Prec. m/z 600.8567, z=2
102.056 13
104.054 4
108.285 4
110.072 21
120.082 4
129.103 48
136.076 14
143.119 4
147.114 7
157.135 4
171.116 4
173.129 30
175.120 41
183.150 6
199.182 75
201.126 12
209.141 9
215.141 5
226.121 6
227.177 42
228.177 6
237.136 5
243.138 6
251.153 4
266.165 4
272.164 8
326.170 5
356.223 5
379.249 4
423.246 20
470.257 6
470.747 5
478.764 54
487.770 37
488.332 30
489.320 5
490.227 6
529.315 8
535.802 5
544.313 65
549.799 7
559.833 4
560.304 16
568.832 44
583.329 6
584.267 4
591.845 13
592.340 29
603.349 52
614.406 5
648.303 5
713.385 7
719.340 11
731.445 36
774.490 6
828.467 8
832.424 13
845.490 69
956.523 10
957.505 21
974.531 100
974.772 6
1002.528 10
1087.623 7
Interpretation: LLENKDSLLR (confidence 0.99)
Modifications: none | Formula: C52H93N15O17 | Mass error: +9.5 ppm | Matched intensity: 63% | Bond coverage: 7 of 9 | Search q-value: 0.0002 | Source protein: RNA polymerase sigma factor 54 interaction domain protein (DEACI_0291, A0A8S0W9Y9) | Position in protein: 119-128 | Protein's organism: Acididesulfobacillus acetoxydans | Precursor neutral mass: 1199.699 Da | Residues whose order the peaks leave open: S7-L9
Peak labels:
| m/z | ion |
|---|---|
| 175.120 | y1 |
| 603.349 | y5 |
| 731.445 | y6 |
| 845.490 | y7 |
| 423.246 | y7^2 |
| 974.531 | y8 |
| 487.770 | y8^2 |
| 1087.623 | y9 |
| 544.313 | y9^2 |
| 227.177 | b2 |
| 356.223 | b3 |
| 713.385 | b6 |
| 828.467 | y7-17 |
| 956.523 | y8-18 |
| 957.505 | y8-17 |
| 478.764 | y8-18^2 |
| 535.802 | y9-17^2 |
| 199.182 | a2 |
| 591.845 | prec-18^2 |
| 592.340 | prec-17^2 |
| 102.056 | Imm-E |
Likely co-fragmented peptide: TVAVLAADTGER, 2+, precursor 601.83. Ions: b2 201.126, b3 272.164, y7 719.340, y8 832.424, y10 1002.528

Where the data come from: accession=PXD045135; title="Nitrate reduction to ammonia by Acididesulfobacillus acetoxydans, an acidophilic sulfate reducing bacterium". Organism: Acididesulfobacillus acetoxydans. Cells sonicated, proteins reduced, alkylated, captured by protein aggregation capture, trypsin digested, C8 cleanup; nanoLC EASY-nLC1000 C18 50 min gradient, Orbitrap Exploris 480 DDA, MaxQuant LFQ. Conditions of this sample: strain: DSM 29876; material: cells; medium: anoxic basal medium with glycerol and yeast extract; time: mid-exponential phase; treatment: nitrate as electron acceptor (20 mM nitrate). Cleaved with trypsin. Mass spectrometer: Orbitrap Exploris 480. Fragmentation method: HCD.